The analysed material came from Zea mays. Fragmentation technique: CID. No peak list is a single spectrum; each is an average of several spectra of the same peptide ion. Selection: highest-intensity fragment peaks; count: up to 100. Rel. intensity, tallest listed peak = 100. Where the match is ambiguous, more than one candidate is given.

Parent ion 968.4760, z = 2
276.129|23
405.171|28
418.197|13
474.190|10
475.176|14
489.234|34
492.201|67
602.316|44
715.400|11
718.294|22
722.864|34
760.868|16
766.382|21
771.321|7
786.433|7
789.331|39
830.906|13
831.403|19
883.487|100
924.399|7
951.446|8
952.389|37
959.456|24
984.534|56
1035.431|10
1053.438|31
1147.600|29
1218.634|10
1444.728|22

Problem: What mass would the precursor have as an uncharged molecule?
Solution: Result 1934.937 Da; calc: (m/z − 1.00728) × 2.

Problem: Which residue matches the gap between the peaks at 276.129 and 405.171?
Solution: Subtraction gives 129.042, which matches the residue mass of glutamate (E) (129.043).

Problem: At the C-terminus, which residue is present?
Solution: R, that is, arginine.

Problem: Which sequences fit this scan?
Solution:
1. FQESPEAYTPAIIAQDR: confident

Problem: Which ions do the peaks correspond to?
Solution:
- y8, 883.487
- b4, 492.201
- y9, 984.534
- y5, 602.316
- b7, 789.331
- b8, 952.389
- y4, 489.234
- y13^2, 722.864
- b9, 1053.438
- y10, 1147.600
- b3, 405.171
- precursor-H2O^2, 959.456
- b2, 276.129
- y13, 1444.728
- b6, 718.294
- y14^2, 766.382
- y15^2 M+1, 831.403
- b4-NH3, 475.176
- y15^2, 830.906
- y3, 418.197
- y6, 715.400
- y11, 1218.634
- b4-H2O, 474.190
- b9-H2O, 1035.431
- y7, 786.433
- b7-H2O, 771.321
- a8, 924.399

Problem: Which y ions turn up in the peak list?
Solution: y3, y4, y5, y6, y7, y8, y9, y10, y11, y13, y14 and y15.